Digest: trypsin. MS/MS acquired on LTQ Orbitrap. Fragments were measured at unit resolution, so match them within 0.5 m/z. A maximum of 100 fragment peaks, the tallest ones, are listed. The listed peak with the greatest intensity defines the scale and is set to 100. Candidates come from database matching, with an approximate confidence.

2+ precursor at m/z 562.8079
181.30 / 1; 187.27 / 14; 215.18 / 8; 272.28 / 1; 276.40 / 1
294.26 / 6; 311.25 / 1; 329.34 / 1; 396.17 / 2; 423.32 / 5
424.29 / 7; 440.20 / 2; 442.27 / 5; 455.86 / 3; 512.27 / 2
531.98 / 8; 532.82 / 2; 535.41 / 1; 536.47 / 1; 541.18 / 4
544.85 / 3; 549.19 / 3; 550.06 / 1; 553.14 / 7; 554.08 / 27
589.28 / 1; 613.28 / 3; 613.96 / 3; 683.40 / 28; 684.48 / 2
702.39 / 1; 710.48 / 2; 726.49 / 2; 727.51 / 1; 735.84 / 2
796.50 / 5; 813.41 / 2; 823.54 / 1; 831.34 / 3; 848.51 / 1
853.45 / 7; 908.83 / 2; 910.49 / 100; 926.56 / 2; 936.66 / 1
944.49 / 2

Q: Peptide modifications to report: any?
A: Yes. Modification list: a heavy SILAC label on R10.

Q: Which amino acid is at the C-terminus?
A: R (arginine).

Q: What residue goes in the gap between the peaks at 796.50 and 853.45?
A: The distance between the peaks is 56.95, which fits the residue mass of glycine (G), 57.02.

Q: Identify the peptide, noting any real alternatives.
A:
#1 TLGGLEMELR(+6) 0.99

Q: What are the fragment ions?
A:
y8	910.49
y5	683.40
precursor-H2O²⁺	554.08
a2	187.27
b2	215.18
y7	853.45
b5-H2O	424.29
y2	294.26
b5	442.27
y3	423.32
y6	796.50
y8²⁺	455.86
b8	831.34
b8-H2O	813.41
b7	702.39

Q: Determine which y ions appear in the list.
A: y2, y3, y5, y6, y7 and y8.

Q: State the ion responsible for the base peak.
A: At m/z 910.49 the ion is y8, which denotes the last 8 residues (GGLEMELR), charge 1+.

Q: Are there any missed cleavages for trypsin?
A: No missed cleavages.

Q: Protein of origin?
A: Hypoxia up-regulated protein 1 (Hyou1, Q9JKR6), residues 269 to 278.